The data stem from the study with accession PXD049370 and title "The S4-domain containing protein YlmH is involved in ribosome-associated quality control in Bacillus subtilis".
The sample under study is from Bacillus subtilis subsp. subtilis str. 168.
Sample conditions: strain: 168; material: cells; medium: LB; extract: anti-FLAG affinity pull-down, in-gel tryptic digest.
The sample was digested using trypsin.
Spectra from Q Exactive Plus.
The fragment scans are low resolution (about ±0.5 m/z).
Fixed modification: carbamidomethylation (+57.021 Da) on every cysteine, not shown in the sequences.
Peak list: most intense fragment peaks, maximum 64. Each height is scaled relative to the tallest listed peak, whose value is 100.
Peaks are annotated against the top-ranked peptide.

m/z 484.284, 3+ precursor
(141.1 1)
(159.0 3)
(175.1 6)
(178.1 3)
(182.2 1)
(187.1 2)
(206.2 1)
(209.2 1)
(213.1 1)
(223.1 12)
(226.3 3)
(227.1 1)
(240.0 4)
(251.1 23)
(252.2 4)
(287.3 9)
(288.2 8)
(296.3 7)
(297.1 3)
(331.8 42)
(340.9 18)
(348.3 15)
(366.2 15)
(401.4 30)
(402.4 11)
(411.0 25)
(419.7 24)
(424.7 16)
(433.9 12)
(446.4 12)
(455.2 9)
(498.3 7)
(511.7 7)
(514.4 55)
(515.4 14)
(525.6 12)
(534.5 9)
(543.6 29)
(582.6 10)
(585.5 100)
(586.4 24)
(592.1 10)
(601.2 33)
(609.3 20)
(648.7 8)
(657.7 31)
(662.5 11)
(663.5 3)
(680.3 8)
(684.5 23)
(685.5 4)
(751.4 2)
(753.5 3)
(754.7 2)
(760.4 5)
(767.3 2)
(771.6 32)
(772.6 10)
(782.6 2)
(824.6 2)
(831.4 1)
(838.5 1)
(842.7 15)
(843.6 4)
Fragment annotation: [(175.1, "y1"), (401.4, "y3"), (514.4, "y4"), (585.5, "y5"), (684.5, "y6"), (771.6, "y7"), (842.7, "y8"), (543.6, "y10++"), (601.2, "y11++"), (657.7, "y12++"), (251.1, "b2"), (366.2, "b3"), (609.3, "b5"), (680.3, "b6"), (340.9, "b6++"), (767.3, "b7"), (433.9, "b8++"), (582.6, "b11++"), (753.5, "y7-H2O"), (824.6, "y8-H2O"), (534.5, "y10-H2O++"), (348.3, "b3-H2O"), (331.8, "b6-H2O++"), (424.7, "b8-H2O++"), (402.4, "y3 13C"), (515.4, "y4 13C"), (586.4, "y5 13C"), (685.5, "y6 13C"), (754.7, "y7-H2O 13C"), (772.6, "y7 13C"), (843.6, "y8 13C")]
Sequence: HLDDKASVALLLR, 0.99
Molecular formula: C64H111N19O19
Monoisotopic mass: 1449.8304 Da
Bond coverage: 11 of 12
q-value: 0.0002
Protein: Putative aminopeptidase YhfE (yhfE, O07603)
Position in protein: 183-195
Precursor neutral mass: 1449.830 Da